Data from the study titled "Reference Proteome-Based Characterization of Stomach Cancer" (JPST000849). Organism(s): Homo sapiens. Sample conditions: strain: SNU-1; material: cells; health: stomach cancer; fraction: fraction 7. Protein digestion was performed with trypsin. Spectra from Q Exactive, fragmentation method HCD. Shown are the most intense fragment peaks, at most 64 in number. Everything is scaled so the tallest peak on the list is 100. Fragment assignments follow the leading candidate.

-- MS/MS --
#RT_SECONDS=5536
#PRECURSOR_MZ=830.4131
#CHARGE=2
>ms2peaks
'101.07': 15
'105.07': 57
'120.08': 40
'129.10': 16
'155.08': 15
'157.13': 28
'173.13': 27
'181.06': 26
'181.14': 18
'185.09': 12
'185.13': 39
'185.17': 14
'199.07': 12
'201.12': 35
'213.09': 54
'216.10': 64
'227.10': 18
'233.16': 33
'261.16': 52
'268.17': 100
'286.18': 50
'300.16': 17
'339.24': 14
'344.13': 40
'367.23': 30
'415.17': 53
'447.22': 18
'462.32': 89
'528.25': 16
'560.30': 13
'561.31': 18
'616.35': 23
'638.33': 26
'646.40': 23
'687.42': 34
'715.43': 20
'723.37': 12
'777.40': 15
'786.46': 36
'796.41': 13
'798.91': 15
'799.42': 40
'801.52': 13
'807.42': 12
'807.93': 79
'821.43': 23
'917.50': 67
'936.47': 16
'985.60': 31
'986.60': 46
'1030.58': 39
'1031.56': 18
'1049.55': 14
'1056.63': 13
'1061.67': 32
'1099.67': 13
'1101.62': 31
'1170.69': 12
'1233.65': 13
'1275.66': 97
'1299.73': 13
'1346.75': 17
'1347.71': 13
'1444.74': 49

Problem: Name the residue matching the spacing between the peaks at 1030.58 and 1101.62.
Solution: The difference is 71.04, which corresponds to alanine (A), residue mass 71.04.

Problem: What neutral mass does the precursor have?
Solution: The neutral mass is 1658.812 Da, from (m/z − 1.00728) × 2.

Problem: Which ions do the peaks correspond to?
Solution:
  616.35 y_5
  715.43 y_6 +V
  786.46 y_7 +A
  917.50 y_8 +M
  1030.58 y_9 +I
  1101.62 y_10 +A
  1444.74 y_13 +PDM
  216.10 b_2 +SQ
  199.07 b_2-NH3
  344.13 internal PDM
  415.17 internal PDMA
  528.25 internal PDMAI
  101.07 immonium Q
  120.08 immonium F

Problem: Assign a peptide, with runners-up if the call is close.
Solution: SQPDMAIMAVNTFVK(+8.01)
Conf.: 90%

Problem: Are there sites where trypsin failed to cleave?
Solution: Missed sites: 0.

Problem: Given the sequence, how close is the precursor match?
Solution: The calculated m/z comes out at 830.4199, for an error of -8.1 ppm.

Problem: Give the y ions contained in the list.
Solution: y5, y6, y7, y8, y9, y10 and y13.